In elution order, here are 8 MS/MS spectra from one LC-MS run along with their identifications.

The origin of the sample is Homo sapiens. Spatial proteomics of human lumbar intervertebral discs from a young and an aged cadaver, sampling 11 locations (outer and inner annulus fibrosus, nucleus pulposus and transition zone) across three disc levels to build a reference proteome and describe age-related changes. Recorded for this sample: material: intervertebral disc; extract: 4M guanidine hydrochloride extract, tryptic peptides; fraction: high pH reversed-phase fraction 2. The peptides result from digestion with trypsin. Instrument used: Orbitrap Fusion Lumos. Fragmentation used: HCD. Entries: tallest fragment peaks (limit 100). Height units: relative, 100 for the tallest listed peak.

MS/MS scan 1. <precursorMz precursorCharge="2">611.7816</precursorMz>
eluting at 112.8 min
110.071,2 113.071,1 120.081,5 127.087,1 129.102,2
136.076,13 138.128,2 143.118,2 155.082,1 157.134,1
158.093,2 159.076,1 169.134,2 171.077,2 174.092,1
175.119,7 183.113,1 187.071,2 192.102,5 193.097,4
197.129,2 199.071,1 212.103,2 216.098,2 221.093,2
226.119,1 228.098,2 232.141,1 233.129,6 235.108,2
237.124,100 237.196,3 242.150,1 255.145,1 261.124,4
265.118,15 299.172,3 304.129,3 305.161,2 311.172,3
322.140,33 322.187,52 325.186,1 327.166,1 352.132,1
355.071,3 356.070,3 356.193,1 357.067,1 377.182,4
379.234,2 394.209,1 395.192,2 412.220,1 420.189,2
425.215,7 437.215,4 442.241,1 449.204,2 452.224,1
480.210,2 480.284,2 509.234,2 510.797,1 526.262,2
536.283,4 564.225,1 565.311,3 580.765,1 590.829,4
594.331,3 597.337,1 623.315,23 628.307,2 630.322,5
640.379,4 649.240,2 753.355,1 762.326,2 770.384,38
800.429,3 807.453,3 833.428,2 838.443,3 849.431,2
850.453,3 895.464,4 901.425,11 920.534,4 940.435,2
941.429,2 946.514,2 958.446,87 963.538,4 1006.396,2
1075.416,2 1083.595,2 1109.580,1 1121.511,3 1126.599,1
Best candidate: TYGMFSVDFR 0.99
PTMs: none | Species: Homo sapiens | Residues whose order the peaks leave open: none
Identified fragments:
175.12 → y1
322.19 → y2
437.22 → y3
536.28 → y4
623.32 → y5
770.38 → y6
901.43 → y7
958.45 → y8
1121.51 → y9
265.12 → b2
322.14 → b3
158.09 → y1-NH3
305.16 → y2-NH3
420.19 → y3-NH3
753.36 → y6-NH3
377.18 → y6-NH3 2+
940.44 → y8-H2O
304.13 → b3-H2O
237.12 → a2
193.10 → internal YG-CO
221.09 → internal YG
235.11 → internal FS
352.13 → internal YGM
449.20 → internal FSVD
120.08 → imm F
136.08 → imm Y

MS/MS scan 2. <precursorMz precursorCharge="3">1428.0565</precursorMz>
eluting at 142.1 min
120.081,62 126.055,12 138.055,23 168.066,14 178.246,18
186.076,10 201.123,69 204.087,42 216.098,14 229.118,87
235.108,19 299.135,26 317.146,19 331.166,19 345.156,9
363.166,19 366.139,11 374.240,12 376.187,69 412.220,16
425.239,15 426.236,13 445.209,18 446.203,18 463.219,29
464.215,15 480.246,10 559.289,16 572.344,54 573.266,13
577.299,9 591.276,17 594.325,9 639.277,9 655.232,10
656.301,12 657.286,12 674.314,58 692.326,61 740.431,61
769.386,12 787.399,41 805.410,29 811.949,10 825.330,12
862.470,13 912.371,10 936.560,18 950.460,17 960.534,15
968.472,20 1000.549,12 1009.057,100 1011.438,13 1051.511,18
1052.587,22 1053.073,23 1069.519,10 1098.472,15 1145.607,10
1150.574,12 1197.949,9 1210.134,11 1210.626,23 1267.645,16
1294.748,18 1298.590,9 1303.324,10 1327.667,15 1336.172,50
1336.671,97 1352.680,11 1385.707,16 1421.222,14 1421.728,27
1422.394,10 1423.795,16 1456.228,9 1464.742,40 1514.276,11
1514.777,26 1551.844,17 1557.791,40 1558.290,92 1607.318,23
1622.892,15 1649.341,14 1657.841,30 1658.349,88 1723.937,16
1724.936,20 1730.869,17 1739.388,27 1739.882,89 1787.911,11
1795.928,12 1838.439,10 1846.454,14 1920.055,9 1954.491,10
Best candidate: DLFSQTLYTVSVSAVHDEGESPPVTAQETTRPVPAPTNLK 0.99
PTMs: none | Species: Homo sapiens | Residues whose order the peaks leave open: D1-L2, G19-S21, P23-V24, T29-R31, P32-V33, P34-A35, P36-T37, N38-K40
Identified fragments:
374.24 → y3
572.34 → y5
740.43 → y7
936.56 → y9
1294.75 → y12
1423.80 → y13
1551.84 → y14
1622.89 → y15
811.95 → y15 2+
1723.94 → y16
862.47 → y16 2+
1920.06 → y18
960.53 → y18 2+
1009.06 → y19 2+
1145.61 → y22 2+
1210.13 → y23 2+
1267.65 → y24 2+
1336.17 → y25 2+
1385.71 → y26 2+
1421.22 → y27 2+
1464.74 → y28 2+
1514.28 → y29 2+
1557.79 → y30 2+
1607.32 → y31 2+
1657.84 → y32 2+
1739.39 → y33 2+
1795.93 → y34 2+
1846.45 → y35 2+
229.12 → b2
376.19 → b3
463.22 → b4
591.28 → b5
692.33 → b6
805.41 → b7
968.47 → b8
1069.52 → b9
1000.55 → y19-NH3 2+
1327.67 → y25-NH3 2+
1456.23 → y28-NH3 2+
1649.34 → y32-NH3 2+
445.21 → b4-H2O
573.27 → b5-H2O
674.31 → b6-H2O
787.40 → b7-H2O
950.46 → b8-H2O
1051.51 → b9-H2O
1150.57 → b10-H2O
1336.67 → b12-H2O
1730.87 → b16-H2O
201.12 → a2
1422.39 → prec-NH3 3+
216.10 → internal SQ
235.11 → internal FS
299.14 → internal SQT-H2O
317.15 → internal SQT
345.16 → internal FSQ-H2O
363.17 → internal FSQ
426.24 → internal PTNL
464.22 → internal FSQT
594.33 → internal PPVTAQ
120.08 → imm F
1210.63 → y23 2+ iso1
1421.73 → y27 2+ iso1
1514.78 → y29 2+ iso1
1558.29 → y30 2+ iso1
1658.35 → y32 2+ iso1
1724.94 → y16 iso1
1739.88 → y33 2+ iso1

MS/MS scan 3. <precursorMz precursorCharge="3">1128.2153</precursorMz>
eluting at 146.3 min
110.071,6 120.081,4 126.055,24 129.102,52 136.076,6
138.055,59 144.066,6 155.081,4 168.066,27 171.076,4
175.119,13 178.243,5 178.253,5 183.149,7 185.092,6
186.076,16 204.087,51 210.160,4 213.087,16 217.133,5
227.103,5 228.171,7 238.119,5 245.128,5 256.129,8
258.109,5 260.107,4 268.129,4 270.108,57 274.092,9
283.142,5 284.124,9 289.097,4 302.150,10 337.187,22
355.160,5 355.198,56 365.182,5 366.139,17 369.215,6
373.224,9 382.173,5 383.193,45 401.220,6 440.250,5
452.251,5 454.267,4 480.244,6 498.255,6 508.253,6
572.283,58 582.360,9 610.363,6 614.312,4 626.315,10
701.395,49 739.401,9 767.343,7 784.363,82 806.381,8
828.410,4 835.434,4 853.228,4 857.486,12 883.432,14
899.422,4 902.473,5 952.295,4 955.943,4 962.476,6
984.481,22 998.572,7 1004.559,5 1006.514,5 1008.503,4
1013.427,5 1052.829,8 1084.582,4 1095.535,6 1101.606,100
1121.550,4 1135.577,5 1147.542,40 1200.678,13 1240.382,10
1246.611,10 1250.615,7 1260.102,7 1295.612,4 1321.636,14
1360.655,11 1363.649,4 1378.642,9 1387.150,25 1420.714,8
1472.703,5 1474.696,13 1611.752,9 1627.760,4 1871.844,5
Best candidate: KVPDGLPSALEQLYMEHNNVYTVPDSYFR 0.99
PTMs: none | Species: Homo sapiens | Residues whose order the peaks leave open: K1-V2, P3-D4, G5-L6, P7-Y14, M15-E16, P24-D25, S26-F28
Identified fragments:
175.12 → y1
572.28 → y4
784.36 → y6
883.43 → y7
984.48 → y8
1147.54 → y9
1246.61 → y10
1360.66 → y11
1474.70 → y12
1611.75 → y13
806.38 → y13 2+
1871.84 → y15
1387.15 → y23 2+
228.17 → b2
440.25 → b4
1250.62 → b22 2+
767.34 → y6-NH3
1378.64 → y23-NH3 2+
210.16 → b2-H2O
480.24 → b5-NH3
238.12 → internal PSA-H2O
256.13 → internal PSA
270.11 → internal PDG
355.20 → internal GLPS
369.22 → internal LPSA
383.19 → internal PDGL
498.26 → internal PSALE
626.32 → internal PSALEQ
110.07 → imm H
120.08 → imm F
136.08 → imm Y

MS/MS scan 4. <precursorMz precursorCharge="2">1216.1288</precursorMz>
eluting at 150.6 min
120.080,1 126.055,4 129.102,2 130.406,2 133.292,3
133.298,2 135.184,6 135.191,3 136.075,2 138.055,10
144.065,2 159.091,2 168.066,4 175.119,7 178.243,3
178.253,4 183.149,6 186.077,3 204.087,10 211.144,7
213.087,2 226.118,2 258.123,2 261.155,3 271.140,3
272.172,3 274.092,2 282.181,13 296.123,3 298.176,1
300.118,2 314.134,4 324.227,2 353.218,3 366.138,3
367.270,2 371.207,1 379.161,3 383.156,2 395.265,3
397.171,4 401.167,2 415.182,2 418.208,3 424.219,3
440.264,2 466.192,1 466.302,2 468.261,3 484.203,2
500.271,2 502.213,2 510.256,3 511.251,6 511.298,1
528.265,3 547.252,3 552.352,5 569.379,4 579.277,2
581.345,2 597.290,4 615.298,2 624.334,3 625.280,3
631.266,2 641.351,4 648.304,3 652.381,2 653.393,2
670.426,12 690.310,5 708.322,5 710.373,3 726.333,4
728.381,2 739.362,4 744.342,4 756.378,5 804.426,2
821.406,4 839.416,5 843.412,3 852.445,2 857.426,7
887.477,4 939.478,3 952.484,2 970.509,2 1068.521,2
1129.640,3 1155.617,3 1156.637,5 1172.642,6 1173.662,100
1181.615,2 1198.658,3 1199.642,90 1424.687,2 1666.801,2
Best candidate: IAPLAWINQENLESIDLSYNK 0.90
PTMs: none | Species: Homo sapiens | Residues whose order the peaks leave open: I1-P3, N8-Q9, E10-N11, N20-K21
Identified fragments:
261.16 → y2
424.22 → y3
511.25 → y4
624.33 → y5
739.36 → y6
852.45 → y7
939.48 → y8
1068.52 → y9
1181.62 → y10
1424.69 → y12
1666.80 → y14
282.18 → b3
395.27 → b4
466.30 → b5
652.38 → b6
129.10 → y1-H2O
367.27 → a4
136.08 → imm Y
159.09 → imm W

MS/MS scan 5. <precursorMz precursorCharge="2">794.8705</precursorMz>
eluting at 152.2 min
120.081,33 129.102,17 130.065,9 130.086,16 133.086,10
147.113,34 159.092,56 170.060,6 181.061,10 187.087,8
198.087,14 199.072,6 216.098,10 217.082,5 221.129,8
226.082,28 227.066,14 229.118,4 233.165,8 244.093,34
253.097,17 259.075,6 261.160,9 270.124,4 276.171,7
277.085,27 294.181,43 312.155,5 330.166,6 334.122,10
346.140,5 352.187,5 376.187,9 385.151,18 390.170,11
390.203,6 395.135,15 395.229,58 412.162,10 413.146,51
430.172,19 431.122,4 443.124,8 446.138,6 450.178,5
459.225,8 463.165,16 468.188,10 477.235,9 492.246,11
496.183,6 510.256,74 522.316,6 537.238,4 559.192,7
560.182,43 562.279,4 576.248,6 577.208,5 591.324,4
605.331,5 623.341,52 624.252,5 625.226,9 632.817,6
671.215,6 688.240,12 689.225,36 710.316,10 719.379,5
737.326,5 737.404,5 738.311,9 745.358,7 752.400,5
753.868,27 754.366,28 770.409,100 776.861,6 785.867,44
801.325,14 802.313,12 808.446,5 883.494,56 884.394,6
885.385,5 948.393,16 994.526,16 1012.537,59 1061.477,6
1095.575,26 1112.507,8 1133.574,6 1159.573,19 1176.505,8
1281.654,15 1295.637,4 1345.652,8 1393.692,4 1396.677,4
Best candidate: QDWM[Oxidation]ELFIDTFK 0.99
PTMs: oxidation on M4 | Species: Homo sapiens | Residues whose order the peaks leave open: Q1-D2
Identified fragments:
147.11 → y1
294.18 → y2
395.23 → y3
510.26 → y4
623.34 → y5
770.41 → y6
883.49 → y7
1012.54 → y8
1159.57 → y9
1345.65 → y10
244.09 → b2
430.17 → b3
577.21 → b4
129.10 → y1-H2O
130.09 → y1-NH3
276.17 → y2-H2O
492.25 → y4-H2O
605.33 → y5-H2O
752.40 → y6-H2O
994.53 → y8-H2O
1095.58 → y9-CH4SO
1281.65 → y10-CH4SO
1396.68 → y11-CH4SO
226.08 → b2-H2O
227.07 → b2-NH3
412.16 → b3-H2O
413.15 → b3-NH3
559.19 → b4-H2O
560.18 → b4-NH3
688.24 → b5-H2O
689.23 → b5-NH3
801.33 → b6-H2O
802.31 → b6-NH3
948.39 → b7-H2O
1061.48 → b8-H2O
1176.51 → b9-H2O
216.10 → a2
785.87 → prec-H2O 2+
199.07 → internal DT-H2O
217.08 → internal DT
229.12 → internal ID
233.17 → internal LF-CO
259.08 → internal M[Oxidation]E-H2O
261.16 → internal LF
277.09 → internal M[Oxidation]E
312.16 → internal IDT-H2O
330.17 → internal IDT
334.12 → internal WM[Oxidation]
376.19 → internal FID
390.17 → internal M[Oxidation]EL
390.20 → internal ELF
463.17 → internal WM[Oxidation]E
477.24 → internal FIDT
537.24 → internal M[Oxidation]ELF
576.25 → internal WM[Oxidation]EL
120.08 → imm F
159.09 → imm W

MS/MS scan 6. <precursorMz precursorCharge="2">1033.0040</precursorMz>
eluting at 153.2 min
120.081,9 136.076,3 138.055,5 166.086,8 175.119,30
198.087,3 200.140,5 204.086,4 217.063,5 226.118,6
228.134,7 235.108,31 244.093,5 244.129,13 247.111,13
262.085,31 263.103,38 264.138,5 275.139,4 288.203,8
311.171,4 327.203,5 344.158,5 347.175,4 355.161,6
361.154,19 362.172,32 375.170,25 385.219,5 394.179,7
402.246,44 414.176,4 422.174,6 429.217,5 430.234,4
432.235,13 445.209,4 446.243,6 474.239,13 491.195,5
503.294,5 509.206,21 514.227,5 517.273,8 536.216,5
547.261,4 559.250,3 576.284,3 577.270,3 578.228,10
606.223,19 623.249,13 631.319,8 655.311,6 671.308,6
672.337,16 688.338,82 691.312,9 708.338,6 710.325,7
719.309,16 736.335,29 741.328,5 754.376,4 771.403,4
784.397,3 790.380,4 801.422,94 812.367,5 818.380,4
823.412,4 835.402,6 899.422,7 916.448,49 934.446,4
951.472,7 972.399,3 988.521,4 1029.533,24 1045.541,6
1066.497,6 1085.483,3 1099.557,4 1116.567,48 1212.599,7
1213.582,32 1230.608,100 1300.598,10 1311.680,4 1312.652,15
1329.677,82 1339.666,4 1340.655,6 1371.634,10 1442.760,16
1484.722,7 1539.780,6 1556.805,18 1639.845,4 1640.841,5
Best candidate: DFVM[Oxidation]NLVNSLDIGNDNIR 0.99
PTMs: oxidation on M4 | Species: Homo sapiens | Residues whose order the peaks leave open: D1-F2
Identified fragments:
175.12 → y1
288.20 → y2
402.25 → y3
517.27 → y4
631.32 → y5
688.34 → y6
801.42 → y7
916.45 → y8
1029.53 → y9
1116.57 → y10
1230.61 → y11
1329.68 → y12
1442.76 → y13
1556.81 → y14
263.10 → b2
362.17 → b3
509.21 → b4
623.25 → b5
736.34 → b6
835.40 → b7
385.22 → y3-NH3
671.31 → y6-NH3
784.40 → y7-NH3
899.42 → y8-NH3
1212.60 → y11-H2O
1213.58 → y11-NH3
1312.65 → y12-NH3
1539.78 → y14-NH3
1639.85 → y15-CH4SO
344.16 → b3-H2O
445.21 → b4-CH4SO
491.20 → b4-H2O
559.25 → b5-CH4SO
606.22 → b5-NH3
672.34 → b6-CH4SO
719.31 → b6-NH3
771.40 → b7-CH4SO
818.38 → b7-NH3
235.11 → a2
708.34 → a6
200.14 → internal NL-CO
228.13 → internal NL
247.11 → internal VM[Oxidation]
262.09 → internal M[Oxidation]N
327.20 → internal NLV
361.15 → internal VM[Oxidation]N
375.17 → internal M[Oxidation]NL
394.18 → internal FVM[Oxidation]
474.24 → internal VM[Oxidation]NL
120.08 → imm F
1640.84 → y15-CH4SO iso1

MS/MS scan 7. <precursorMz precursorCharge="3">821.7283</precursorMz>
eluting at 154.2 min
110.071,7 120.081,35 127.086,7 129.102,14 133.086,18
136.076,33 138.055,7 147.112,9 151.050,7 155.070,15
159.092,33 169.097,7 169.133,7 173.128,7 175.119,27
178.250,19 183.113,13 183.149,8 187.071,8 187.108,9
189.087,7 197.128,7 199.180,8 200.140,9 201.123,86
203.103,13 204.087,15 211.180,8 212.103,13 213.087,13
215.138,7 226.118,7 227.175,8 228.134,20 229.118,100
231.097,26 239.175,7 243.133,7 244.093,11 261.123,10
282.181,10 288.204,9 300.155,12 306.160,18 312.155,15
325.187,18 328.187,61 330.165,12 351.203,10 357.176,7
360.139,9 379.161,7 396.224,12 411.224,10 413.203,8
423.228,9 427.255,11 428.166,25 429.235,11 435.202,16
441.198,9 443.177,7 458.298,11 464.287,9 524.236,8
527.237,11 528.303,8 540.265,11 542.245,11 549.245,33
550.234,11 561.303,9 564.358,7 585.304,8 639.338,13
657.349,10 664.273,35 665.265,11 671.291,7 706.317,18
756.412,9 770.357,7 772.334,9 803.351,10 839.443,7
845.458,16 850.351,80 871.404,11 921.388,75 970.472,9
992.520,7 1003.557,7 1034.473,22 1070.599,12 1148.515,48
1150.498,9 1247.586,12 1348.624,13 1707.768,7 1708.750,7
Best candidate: DLVVTEVTEETVNLAWDNEMR 0.99
PTMs: none | Species: Homo sapiens | Residues whose order the peaks leave open: D1-L2, T8-E10
Identified fragments:
175.12 → y1
306.16 → y2
435.20 → y3
549.25 → y4
664.27 → y5
850.35 → y6
921.39 → y7
1034.47 → y8
1148.52 → y9
1247.59 → y10
1348.62 → y11
1707.77 → y14
229.12 → b2
328.19 → b3
427.26 → b4
528.30 → b5
657.35 → b6
756.41 → b7
639.34 → b6-H2O
839.44 → b8-H2O
201.12 → a2
200.14 → internal NL-CO
203.10 → internal TE-CO
213.09 → internal TE-H2O
228.13 → internal NL
231.10 → internal TE
244.09 → internal NE
312.16 → internal VTE-H2O
330.17 → internal VTE
360.14 → internal TEE
429.24 → internal VVTE
159.09 → imm W

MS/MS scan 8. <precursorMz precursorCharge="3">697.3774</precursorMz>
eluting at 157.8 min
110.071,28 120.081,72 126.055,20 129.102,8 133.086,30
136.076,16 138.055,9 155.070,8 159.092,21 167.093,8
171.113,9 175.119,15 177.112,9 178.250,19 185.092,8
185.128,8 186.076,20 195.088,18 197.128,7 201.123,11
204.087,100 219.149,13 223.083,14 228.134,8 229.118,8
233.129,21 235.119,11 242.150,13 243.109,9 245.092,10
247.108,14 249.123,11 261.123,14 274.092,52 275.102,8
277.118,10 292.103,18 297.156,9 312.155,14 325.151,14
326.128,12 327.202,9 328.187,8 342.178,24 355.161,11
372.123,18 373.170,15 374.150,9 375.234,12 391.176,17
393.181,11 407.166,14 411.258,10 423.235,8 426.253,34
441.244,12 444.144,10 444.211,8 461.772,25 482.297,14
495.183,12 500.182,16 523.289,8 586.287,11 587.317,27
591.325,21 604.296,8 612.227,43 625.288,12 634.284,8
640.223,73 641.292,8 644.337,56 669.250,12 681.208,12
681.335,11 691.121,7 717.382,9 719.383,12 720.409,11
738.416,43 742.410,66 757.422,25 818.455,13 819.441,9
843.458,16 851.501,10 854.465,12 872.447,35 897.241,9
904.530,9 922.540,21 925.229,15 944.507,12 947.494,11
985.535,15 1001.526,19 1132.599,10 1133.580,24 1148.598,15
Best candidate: EFIVDILQFLDIGPDVTR 0.99
PTMs: none | Species: Homo sapiens | Residues whose order the peaks leave open: E1-F2, I3-D5, L7-Q8, P14-D15, V16-T17
Identified fragments:
175.12 → y1
375.23 → y3
587.32 → y5
644.34 → y6
757.42 → y7
872.45 → y8
985.54 → y9
1132.60 → y10
277.12 → b2
604.30 → b5
717.38 → b6
586.29 → b5-H2O
249.12 → a2
120.08 → imm F